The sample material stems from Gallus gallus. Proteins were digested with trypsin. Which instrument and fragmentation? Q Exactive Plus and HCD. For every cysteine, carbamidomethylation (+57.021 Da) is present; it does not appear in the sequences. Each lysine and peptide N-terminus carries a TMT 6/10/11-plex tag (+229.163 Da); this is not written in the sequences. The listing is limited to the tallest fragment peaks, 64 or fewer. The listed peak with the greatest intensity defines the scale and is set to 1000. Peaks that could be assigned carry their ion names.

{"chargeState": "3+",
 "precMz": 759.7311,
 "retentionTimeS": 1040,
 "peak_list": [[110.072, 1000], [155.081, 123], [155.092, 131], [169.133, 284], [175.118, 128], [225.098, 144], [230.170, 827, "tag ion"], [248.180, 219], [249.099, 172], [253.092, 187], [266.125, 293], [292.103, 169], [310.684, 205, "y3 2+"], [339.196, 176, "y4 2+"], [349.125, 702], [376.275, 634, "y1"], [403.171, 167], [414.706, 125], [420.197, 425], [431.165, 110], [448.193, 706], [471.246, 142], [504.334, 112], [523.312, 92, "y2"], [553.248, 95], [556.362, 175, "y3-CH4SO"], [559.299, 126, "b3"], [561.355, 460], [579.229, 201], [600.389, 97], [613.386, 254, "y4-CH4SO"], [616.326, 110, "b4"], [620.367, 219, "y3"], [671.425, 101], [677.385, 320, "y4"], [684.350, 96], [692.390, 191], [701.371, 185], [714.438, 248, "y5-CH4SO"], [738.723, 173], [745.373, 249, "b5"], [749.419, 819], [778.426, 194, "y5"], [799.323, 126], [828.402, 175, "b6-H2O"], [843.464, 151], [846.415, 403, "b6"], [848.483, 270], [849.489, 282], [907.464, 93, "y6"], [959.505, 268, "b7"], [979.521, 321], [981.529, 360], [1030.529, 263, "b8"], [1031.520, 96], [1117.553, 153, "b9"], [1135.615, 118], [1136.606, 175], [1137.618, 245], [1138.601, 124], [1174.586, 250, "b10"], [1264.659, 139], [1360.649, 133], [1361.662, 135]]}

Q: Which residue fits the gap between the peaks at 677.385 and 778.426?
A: Gap of 101.041 observed, consistent with residue mass 101.048 for threonine (T).

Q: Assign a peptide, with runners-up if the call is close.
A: SNQGETLASGPVETGPM[Oxidation]K 0.99

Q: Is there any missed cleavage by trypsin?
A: No.

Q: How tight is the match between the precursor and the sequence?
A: The calculated m/z comes out at 759.7314, for an error of -0.4 ppm.

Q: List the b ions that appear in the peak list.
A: b3, b4, b5, b6, b7, b8, b9 and b10.